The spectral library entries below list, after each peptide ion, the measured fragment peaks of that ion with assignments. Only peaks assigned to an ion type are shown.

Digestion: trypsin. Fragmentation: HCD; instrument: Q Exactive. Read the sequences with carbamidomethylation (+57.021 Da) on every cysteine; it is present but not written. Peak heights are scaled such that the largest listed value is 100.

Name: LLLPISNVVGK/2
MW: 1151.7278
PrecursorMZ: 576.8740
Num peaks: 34
84.081 7 K-NH3 immonium
86.097 100 L/I immonium
129.102 12 y1-H2O
130.086 3 y1-NH3
147.113 6 y1
173.129 1 int IS-CO
183.113 1 int IS-H2O
183.149 21 int LP-CO
186.124 1 y2-H2O
199.180 69 a2
201.123 3 int IS
202.082 2 int SN
204.134 8 y2
211.144 11 int LP
227.175 93 b2
298.176 3 int PIS
301.150 5 int SNV
303.202 5 y3
324.228 2 int LLP
340.259 3 b3
400.219 2 int SNVV
402.272 2 y4
407.245 34 y8^2
412.219 6 int PISN
463.787 6 y9^2
511.288 13 int PISNV
516.315 2 y5
603.346 17 y6
610.356 6 int PISNVV
716.429 9 y7
795.469 2 y8-H2O
796.460 2 y8-NH3
813.482 55 y8
926.567 10 y9
Est. probability: 0.99

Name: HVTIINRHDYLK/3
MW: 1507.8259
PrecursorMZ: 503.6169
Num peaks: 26
110.072 100 H immonium
129.102 50 y1-H2O
130.086 41 y1-NH3
136.076 22 Y immonium
147.113 44 y1
187.144 14 int TI-CO
201.123 4 int VT
209.140 77 a2
215.139 5 int TI
237.134 56 b2
242.186 3 y2-H2O
260.197 11 y2
338.182 3 b3
423.259 8 y3
497.945 4 p-NH3^3
529.790 3 y8^2
535.285 3 b9-NH3^2
543.794 29 b9^2
625.325 13 b10^2
628.345 3 y10-NH3^2
636.856 17 y10^2
637.359 18 y10^2 iso1
681.867 3 b11^2
686.389 7 y11^2
686.891 8 y11^2 iso1
1058.574 3 y8
Est. probability: 0.99